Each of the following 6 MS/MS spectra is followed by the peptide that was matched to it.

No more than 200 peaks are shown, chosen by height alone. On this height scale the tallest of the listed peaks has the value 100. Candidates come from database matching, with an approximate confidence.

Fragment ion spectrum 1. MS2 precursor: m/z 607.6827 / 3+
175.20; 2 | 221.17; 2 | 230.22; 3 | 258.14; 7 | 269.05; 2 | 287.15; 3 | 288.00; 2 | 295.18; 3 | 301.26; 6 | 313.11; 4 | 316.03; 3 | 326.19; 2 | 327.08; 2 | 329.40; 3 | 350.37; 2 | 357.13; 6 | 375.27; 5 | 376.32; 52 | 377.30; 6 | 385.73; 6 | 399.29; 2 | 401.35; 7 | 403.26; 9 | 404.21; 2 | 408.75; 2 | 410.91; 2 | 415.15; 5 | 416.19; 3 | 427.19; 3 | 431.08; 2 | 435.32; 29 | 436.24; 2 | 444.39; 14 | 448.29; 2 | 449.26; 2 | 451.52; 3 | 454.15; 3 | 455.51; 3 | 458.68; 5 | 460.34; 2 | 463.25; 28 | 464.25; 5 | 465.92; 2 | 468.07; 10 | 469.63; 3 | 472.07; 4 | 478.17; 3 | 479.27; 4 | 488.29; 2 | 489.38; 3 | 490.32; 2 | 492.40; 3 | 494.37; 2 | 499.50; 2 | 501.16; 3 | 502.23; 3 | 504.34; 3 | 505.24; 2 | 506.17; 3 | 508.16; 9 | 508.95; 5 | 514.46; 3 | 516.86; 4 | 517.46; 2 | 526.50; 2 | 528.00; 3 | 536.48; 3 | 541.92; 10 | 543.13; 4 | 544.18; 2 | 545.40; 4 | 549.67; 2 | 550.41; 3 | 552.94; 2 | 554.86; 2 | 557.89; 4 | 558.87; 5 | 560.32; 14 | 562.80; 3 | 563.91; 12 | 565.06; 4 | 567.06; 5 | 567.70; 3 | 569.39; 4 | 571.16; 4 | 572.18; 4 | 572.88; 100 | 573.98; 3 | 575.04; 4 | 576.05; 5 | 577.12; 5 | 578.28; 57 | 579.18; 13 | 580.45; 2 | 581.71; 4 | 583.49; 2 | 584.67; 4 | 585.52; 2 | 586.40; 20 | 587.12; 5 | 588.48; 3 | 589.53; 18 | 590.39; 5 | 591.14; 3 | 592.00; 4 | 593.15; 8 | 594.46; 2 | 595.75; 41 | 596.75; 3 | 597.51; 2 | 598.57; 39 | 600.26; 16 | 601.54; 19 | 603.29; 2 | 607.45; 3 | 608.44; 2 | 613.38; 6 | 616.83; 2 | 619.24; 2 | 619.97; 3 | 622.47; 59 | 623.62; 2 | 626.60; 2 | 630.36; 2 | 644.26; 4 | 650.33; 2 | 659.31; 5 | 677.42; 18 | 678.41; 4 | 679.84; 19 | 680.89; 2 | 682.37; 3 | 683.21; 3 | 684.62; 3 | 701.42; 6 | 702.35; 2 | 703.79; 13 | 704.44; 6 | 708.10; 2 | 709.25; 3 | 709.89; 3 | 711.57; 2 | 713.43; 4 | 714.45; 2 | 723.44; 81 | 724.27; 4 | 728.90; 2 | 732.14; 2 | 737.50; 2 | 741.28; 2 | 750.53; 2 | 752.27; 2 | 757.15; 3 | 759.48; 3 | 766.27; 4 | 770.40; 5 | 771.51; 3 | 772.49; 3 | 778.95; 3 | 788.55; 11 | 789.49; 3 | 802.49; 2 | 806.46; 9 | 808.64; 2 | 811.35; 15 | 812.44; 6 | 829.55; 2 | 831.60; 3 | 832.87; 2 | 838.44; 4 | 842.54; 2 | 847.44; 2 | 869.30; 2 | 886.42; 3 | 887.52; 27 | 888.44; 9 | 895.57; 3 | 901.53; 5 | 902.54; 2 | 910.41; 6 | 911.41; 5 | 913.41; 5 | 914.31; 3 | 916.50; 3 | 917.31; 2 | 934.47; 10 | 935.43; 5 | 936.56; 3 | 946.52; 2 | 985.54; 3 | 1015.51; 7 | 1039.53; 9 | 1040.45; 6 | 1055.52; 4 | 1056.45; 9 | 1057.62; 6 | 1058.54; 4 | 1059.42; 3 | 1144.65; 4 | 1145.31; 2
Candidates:
1. (+229.16)-GTIVTSVQEVDSK(+229.16) (0.99)
Interpreted peaks: 572.88: b9^2, 723.44: b12^2, 622.47: b10^2, 578.28: y3, 376.32: y1, 435.32: b7-H2O^2, 463.25: y2, 887.52: b7, 679.84: b11^2, 677.42: y4, 600.26: b4, 560.32: y3-H2O, 444.39: b7^2, 579.18: y3 iso1, 563.91: b9-H2O^2, 788.55: b6 or y5-H2O, 468.07: y6^2, 934.47: y6, 888.44: b7 iso1, 806.46: y5, 508.16: b8^2 or y7-H2O^2, 377.30: y1 iso1, 701.42: b5, 935.43: y6 iso1, 464.25: y2 iso1, 1144.65: b9, 678.41: y4 iso1, 287.15: b1, 702.35: b5 iso1

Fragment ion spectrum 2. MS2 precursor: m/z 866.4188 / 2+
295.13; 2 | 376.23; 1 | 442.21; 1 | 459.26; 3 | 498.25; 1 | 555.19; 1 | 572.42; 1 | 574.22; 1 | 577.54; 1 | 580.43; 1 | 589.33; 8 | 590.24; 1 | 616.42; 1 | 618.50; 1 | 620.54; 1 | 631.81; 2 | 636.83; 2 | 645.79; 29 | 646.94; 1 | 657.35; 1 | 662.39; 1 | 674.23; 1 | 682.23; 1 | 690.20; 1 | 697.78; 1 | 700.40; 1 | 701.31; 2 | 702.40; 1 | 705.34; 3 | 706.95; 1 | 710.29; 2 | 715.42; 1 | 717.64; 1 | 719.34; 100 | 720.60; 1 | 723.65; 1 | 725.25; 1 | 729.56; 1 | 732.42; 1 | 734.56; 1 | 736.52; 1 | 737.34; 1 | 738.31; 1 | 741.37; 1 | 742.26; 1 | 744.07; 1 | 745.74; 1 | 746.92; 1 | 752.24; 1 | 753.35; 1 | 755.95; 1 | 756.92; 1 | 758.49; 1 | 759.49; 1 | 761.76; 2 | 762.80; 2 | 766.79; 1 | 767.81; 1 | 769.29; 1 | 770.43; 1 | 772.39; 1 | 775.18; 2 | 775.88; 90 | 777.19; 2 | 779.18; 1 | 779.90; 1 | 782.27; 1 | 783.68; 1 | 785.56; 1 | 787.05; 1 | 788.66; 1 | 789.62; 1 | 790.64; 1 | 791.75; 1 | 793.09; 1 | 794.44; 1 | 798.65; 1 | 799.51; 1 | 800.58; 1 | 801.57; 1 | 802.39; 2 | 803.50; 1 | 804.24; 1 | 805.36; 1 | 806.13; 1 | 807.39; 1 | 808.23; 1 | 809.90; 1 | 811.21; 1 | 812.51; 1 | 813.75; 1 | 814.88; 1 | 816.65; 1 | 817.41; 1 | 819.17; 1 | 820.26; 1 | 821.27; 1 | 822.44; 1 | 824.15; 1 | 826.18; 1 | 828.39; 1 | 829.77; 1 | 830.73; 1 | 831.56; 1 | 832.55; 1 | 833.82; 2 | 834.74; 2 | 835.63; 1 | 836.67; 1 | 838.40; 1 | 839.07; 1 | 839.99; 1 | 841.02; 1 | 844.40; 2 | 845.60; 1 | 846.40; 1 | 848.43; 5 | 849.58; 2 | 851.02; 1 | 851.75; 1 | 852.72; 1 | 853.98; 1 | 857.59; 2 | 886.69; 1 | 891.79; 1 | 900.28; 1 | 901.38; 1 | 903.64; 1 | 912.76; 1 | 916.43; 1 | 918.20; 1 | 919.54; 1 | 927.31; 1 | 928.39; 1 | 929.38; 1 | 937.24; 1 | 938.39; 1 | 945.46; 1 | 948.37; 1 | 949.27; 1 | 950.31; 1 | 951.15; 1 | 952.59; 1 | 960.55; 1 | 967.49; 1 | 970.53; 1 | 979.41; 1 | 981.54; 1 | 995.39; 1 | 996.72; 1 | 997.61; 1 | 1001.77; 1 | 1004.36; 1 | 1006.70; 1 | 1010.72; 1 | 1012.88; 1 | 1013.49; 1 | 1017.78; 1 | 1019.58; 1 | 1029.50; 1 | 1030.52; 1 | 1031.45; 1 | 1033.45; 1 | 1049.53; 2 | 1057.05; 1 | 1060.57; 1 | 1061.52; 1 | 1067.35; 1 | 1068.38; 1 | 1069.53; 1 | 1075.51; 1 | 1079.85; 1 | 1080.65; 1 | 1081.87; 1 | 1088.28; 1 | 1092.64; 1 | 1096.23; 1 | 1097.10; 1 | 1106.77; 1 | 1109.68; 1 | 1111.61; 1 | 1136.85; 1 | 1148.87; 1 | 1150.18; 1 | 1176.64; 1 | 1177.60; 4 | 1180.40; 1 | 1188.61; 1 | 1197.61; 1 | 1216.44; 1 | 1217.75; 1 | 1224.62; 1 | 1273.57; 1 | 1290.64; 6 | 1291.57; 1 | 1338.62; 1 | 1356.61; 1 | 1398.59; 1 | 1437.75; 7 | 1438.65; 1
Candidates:
1. (+229.16)-TQPTDEEM(+15.99)LFIY (0.90)
Interpreted peaks: 645.79: b9^2, 1437.75: b10, 1290.64: b9, 1177.60: b8, 459.26: b2, 1438.65: b10 iso1, 1291.57: b9 iso1

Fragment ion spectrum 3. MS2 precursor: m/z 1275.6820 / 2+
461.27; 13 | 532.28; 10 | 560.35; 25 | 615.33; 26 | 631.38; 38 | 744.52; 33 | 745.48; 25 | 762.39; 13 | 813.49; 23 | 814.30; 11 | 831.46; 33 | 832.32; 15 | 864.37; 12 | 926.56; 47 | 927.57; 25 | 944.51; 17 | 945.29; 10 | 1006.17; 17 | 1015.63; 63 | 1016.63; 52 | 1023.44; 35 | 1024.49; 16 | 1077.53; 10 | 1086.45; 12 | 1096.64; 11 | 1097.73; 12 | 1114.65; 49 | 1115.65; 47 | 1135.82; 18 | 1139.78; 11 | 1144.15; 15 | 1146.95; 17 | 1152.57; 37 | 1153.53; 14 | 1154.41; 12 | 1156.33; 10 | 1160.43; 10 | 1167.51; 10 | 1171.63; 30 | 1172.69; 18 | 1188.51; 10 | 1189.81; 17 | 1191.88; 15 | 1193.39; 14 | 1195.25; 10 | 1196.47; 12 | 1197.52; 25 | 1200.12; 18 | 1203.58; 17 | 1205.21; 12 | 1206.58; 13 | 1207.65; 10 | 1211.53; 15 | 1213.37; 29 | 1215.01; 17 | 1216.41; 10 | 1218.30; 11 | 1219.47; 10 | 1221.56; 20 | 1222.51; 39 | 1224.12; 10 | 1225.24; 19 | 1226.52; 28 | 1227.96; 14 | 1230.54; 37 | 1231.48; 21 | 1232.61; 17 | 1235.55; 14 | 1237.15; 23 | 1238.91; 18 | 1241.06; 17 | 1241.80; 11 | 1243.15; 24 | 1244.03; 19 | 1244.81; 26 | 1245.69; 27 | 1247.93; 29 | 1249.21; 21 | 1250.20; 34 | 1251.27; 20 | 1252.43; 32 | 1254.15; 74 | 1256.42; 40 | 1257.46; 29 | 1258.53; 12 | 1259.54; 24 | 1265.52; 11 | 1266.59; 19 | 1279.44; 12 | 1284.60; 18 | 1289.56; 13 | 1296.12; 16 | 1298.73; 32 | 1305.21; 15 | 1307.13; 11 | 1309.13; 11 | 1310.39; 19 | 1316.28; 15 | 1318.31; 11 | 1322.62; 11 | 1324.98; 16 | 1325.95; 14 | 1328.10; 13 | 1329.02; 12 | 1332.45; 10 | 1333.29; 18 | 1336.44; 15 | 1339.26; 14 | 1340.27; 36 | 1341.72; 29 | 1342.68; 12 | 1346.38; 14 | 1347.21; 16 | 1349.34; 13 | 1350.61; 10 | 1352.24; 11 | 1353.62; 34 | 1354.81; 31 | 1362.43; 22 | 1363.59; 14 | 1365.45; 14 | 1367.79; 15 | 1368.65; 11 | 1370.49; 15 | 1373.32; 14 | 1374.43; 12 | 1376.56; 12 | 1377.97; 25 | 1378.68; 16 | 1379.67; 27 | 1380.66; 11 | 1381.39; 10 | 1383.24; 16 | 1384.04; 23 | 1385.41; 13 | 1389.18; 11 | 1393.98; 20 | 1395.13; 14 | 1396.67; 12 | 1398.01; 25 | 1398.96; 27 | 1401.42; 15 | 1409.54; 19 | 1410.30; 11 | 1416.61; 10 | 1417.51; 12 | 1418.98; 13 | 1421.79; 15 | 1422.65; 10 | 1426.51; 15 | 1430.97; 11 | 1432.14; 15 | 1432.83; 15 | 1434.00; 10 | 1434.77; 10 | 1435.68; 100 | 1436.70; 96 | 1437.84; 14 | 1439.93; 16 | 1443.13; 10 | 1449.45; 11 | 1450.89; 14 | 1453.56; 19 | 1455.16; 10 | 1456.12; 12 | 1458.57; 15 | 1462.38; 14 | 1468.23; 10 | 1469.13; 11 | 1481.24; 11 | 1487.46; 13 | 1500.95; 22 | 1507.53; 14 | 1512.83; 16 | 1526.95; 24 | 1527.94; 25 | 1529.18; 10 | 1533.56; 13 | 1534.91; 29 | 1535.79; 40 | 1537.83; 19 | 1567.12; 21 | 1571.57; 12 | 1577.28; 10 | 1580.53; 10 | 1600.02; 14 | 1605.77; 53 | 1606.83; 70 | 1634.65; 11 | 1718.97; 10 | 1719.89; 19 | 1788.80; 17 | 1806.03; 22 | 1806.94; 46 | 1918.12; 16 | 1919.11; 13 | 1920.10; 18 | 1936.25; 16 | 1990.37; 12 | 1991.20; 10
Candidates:
1. (+229.16)-SSGVALSIAVGLLEC(+57.02)TFPNTGAR isolated at M+1 (0.99)
Interpreted peaks: 1435.68: y13, 1436.70: y13 iso1, 1015.63: b9, 1605.77: y15, 1114.65: b10, 926.56: b8-H2O, 631.38: b5, 1152.57: y10, 1023.44: y9, 744.52: b6, 831.46: b7, 1171.63: b11, 615.33: y6, 560.35: b4, 927.57: b8-H2O iso1, 1527.94: b14 iso1, 1526.95: b14, 813.49: b7-H2O, 1172.69: b11 iso1, 944.51: b8, 1024.49: y9 iso1, 1378.68: y12, 832.32: b7 iso1, 1153.53: y10 iso1, 762.39: y7, 461.27: b3, 1096.64: b10-H2O, 814.30: b7-H2O iso1, 1265.52: y11, 532.28: a4, 1718.97: y16

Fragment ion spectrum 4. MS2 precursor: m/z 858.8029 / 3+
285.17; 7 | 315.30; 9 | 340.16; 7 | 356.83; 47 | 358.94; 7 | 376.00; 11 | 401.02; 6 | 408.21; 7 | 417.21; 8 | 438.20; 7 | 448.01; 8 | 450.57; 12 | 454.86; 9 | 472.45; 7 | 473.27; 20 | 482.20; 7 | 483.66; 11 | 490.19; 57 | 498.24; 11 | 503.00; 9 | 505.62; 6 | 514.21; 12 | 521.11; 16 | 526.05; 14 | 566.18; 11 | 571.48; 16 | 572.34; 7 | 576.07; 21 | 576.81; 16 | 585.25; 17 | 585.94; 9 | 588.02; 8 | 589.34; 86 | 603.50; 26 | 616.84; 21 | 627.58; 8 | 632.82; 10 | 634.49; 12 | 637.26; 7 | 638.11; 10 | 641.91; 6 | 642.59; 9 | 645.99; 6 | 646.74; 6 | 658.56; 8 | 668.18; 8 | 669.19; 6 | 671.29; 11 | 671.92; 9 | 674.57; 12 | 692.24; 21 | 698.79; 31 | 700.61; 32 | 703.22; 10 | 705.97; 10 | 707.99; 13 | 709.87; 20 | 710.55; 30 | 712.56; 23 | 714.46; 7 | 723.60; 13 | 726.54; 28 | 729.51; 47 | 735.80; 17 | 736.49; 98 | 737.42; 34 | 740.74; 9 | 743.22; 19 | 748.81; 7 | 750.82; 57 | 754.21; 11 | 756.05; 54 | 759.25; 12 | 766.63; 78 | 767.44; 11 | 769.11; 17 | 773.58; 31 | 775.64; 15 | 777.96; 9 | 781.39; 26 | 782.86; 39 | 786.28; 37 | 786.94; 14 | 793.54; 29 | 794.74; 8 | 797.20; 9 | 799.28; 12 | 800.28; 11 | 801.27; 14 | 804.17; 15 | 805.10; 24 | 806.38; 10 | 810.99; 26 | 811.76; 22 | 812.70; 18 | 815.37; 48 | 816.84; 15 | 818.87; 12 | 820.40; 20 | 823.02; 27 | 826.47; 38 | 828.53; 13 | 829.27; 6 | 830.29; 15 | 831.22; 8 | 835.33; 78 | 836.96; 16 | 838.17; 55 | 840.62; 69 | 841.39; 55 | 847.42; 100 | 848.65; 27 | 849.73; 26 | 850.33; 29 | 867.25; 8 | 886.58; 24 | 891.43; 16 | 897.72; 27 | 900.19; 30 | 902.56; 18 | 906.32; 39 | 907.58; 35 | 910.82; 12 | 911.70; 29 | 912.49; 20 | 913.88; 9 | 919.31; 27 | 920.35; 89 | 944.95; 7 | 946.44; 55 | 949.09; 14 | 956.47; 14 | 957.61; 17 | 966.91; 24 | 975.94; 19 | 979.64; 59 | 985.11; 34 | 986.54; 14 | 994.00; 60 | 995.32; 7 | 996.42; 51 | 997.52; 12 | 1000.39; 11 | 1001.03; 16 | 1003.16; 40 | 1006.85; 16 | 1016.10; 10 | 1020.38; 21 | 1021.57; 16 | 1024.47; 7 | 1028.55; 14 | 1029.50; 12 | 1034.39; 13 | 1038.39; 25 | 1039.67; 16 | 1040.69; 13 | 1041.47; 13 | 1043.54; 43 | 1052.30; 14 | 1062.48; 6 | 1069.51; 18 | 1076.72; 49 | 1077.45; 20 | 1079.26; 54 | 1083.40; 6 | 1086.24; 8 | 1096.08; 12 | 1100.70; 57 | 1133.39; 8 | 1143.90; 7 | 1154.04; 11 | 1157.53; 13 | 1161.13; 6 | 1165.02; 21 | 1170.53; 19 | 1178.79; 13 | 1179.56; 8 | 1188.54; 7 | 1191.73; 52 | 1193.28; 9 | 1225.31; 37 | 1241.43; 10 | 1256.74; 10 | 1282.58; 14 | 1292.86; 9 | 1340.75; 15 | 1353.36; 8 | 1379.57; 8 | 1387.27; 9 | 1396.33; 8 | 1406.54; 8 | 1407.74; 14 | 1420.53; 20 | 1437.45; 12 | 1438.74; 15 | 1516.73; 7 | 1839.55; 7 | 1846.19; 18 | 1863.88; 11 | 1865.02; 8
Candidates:
1. (+229.16)-NRPDSELQLNTGNGLFVNK(+229.16) (0.99)
Interpreted peaks: 736.49: y4, 920.35: b15^2, 589.34: y3, 835.33: b13^2, 994.00: b16^2, 490.19: y2, 356.83: b4^2, 1043.54: b17^2, 906.32: y6, 737.42: y4 iso1, 698.79: b10^2, 781.39: b5-H2O, 1020.38: y7, 473.27: y2-NH3, 1077.45: y8, 585.25: b8^2, 1021.57: y7 iso1, 1282.58: b9, 799.28: b5, 777.96: b12^2, 482.20: b2-H2O, 1024.47: b7-NH3, 641.91: b9^2, 646.74: y10^2

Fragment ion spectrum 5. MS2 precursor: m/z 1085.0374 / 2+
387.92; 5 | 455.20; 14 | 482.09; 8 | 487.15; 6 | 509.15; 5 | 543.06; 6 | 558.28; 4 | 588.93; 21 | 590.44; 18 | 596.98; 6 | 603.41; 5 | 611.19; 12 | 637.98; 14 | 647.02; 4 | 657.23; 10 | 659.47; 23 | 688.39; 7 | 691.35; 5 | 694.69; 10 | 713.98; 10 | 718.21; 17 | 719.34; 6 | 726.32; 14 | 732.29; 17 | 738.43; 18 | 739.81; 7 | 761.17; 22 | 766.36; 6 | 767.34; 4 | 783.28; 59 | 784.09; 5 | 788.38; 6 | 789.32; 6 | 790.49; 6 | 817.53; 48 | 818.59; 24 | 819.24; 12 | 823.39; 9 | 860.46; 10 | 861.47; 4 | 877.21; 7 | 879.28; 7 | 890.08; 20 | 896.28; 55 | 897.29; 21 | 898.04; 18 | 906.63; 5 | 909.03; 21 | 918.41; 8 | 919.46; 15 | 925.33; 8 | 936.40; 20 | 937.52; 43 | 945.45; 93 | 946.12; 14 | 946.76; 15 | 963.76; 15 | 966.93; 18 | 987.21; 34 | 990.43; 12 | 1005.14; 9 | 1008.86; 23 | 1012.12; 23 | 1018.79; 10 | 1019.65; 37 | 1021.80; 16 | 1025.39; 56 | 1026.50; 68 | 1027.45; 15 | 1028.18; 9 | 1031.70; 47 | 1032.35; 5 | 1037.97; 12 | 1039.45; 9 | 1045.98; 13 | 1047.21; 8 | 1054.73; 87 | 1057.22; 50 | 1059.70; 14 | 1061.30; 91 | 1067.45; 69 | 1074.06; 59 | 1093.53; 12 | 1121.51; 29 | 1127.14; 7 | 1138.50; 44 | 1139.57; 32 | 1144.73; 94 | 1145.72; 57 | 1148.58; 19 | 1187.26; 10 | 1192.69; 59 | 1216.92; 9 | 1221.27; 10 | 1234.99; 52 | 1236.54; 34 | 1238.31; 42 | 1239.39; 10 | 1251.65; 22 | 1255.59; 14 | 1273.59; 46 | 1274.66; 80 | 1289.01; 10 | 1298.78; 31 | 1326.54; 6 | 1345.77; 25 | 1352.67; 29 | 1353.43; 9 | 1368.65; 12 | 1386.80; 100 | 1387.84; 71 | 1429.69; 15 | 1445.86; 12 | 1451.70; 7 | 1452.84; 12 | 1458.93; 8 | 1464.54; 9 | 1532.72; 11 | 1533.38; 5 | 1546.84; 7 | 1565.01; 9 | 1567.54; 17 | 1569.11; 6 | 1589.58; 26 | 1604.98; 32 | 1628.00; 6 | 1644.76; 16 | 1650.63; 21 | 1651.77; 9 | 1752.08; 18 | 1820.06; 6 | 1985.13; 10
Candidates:
1. (+229.16)-GTSNEVTLLELGC(+57.02)GTGANF (0.99)
Interpreted peaks: 1386.80: b11, 1144.73: b9, 1387.84: b11 iso1, 783.28: y8, 1145.72: b9 iso1, 1025.39: y10, 896.28: y9, 817.53: b6, 1031.70: b8, 1273.59: b10, 1138.50: y11, 1139.57: y11 iso1, 1352.67: y13, 1121.51: y11-NH3, 818.59: b6 iso1, 1251.65: y12, 897.29: y9 iso1, 718.21: b5, 726.32: y7, 1255.59: b10-H2O, 1368.65: b11-H2O, 918.41: b7, 1451.70: y14, 879.28: y9-NH3, 719.34: b5 iso1, 766.36: y8-NH3, 784.09: y8 iso1, 509.15: y5

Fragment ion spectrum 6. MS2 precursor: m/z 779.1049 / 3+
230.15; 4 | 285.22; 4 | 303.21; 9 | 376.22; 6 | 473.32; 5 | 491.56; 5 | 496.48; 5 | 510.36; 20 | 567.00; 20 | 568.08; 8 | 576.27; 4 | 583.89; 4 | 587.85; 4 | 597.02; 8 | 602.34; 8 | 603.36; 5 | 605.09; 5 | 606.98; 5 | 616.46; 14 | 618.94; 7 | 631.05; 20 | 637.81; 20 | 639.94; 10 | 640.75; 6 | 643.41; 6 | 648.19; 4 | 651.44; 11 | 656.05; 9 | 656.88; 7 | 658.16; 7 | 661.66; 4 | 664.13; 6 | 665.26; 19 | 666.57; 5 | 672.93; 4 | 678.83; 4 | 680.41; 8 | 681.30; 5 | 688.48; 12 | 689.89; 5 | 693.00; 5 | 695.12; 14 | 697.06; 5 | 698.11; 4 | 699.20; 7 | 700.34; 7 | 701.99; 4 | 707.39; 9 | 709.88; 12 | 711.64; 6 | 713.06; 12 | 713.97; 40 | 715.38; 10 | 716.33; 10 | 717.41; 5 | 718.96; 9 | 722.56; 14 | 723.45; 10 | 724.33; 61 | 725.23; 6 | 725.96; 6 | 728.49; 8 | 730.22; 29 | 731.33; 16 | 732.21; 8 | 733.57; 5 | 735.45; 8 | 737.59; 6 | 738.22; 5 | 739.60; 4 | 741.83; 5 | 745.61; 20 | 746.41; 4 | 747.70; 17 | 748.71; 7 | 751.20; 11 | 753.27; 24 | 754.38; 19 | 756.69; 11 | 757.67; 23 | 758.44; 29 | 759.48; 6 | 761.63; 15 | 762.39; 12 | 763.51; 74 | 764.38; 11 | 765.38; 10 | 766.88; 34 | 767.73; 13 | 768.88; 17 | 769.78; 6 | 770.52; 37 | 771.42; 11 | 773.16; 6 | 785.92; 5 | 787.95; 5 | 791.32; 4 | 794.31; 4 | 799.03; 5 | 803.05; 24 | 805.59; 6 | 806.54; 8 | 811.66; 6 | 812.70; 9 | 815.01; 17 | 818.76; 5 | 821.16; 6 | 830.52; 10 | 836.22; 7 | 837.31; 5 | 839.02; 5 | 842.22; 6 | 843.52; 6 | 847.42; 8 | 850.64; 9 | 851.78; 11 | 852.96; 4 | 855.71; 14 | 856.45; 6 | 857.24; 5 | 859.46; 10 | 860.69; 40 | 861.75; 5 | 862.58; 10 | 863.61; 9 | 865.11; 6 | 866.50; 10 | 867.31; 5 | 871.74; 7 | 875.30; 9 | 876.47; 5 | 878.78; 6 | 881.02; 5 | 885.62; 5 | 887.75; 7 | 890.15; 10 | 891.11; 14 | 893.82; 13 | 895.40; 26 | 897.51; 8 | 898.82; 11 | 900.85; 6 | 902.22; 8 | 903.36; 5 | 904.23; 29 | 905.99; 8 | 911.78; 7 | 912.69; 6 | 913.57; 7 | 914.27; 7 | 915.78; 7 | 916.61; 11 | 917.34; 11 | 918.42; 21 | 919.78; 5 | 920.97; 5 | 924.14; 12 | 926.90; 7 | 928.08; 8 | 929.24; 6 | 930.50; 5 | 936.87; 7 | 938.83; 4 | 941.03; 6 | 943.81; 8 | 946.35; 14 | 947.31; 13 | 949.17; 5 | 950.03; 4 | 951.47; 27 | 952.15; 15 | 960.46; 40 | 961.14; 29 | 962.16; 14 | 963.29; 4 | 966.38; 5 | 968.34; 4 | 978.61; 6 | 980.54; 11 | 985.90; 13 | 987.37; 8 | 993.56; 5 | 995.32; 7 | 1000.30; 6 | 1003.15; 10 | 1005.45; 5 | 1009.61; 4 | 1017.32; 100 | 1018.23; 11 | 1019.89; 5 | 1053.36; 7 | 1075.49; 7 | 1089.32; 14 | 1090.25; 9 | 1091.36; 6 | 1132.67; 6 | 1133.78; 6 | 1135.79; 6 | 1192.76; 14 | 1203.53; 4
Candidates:
1. (+229.16)-K(+229.16)GLVYIQQTDDSLIHF (0.99)
Interpreted peaks: 1017.32: b14^2, 724.33: b15^3, 860.69: b11^2, 960.46: b13^2, 904.23: b12^2, 803.05: b10^2, 757.67: b3, 631.05: b7^2, 745.61: b9^2, 510.36: b5^2, 567.00: b6^2, 695.12: b8^2, 616.46: y5 or a2, 303.21: y2, 875.30: y15^2, 1075.49: y9, 1132.67: b6, 1203.53: y10

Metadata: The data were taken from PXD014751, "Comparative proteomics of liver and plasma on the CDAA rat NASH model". In terms of species, the sample is from Rattus norvegicus. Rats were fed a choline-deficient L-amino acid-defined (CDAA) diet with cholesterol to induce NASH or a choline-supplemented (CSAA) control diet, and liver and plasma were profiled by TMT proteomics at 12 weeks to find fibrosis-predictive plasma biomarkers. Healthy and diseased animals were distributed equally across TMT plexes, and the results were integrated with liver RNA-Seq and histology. Sample details: strain: Han Wistar (RjHan:WI); time: 12 weeks on diet; diet: CDAA and CSAA animals mixed in one TMT plex. The proteins underwent trypsin digestion. Mass spectrometer: Orbitrap Fusion Lumos. Fragmentation method: CID. Expect fragment mass errors of up to 0.5 m/z.